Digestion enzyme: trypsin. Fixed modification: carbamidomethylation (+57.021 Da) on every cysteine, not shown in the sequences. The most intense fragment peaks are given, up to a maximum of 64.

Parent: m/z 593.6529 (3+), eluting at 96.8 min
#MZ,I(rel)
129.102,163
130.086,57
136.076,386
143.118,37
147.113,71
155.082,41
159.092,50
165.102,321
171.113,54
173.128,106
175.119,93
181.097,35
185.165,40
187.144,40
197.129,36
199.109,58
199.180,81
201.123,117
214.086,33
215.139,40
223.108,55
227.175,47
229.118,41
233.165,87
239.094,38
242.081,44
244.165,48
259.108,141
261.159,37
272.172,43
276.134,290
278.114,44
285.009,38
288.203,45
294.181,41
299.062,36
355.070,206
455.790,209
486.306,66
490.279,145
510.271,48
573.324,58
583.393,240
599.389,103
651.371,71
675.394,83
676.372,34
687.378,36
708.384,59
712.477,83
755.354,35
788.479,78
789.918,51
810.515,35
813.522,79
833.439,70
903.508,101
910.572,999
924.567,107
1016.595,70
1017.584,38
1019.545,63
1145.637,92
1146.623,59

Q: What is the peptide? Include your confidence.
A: ISYNGVEIDLGKPFAR
Certainty: very strong

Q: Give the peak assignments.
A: immonium Y 136.076; a2 173.128; y1 175.119; b2 201.123; y4 490.279; y10²⁺ 573.324; y12²⁺ 651.371; y6 675.394; y13²⁺ 708.384; y7 788.479; y14²⁺ 789.918; y15²⁺ 833.439; y8 903.508; y9 1016.595; y10 1145.637